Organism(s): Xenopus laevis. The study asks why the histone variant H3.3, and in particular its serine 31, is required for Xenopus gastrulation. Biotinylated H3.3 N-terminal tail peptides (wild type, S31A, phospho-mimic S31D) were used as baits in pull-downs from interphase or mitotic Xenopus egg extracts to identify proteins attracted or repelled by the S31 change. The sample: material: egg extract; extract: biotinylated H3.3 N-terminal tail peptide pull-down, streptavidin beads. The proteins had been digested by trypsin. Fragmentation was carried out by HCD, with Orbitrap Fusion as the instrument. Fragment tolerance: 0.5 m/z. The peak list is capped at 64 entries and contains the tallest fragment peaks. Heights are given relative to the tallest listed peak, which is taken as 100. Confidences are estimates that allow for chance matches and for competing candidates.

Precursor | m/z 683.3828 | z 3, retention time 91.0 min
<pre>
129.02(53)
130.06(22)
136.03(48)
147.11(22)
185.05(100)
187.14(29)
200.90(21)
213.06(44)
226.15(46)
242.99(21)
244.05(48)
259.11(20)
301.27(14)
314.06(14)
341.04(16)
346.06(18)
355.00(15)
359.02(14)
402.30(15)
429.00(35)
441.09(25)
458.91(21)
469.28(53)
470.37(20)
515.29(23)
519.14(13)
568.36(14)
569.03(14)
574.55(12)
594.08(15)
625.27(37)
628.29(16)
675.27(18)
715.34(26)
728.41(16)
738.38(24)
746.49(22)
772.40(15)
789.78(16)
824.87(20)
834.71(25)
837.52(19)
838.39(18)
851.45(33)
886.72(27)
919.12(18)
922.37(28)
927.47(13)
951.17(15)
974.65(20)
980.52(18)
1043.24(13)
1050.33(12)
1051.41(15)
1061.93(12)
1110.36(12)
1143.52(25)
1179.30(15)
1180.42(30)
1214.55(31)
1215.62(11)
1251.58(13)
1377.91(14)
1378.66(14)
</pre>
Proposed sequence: VLEESLYAYELLGVPKPK [99%]
Modified residues: none
Molecular formula: C97H154N20O28
Calculated monoisotopic mass: 2047.1241 Da
Precursor mass error: +1.2 ppm
Bonds covered: 11 of 17
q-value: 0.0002
Identified fragments: y1 +K 147.11; y2 +P 244.05; y4 +PK 469.28; y5 +V 568.36; y6 +G 625.27; y7 +L 738.38; y8 +L 851.45; y9 +E 980.52; y10 +Y 1143.52; y11 +A 1214.55; b2 +VL 213.06; y1-H2O 129.02; y2-H2O 226.15; a2 185.05; a3 314.06; imm. Y 136.03; y4 13C 470.37; y11 13C 1215.62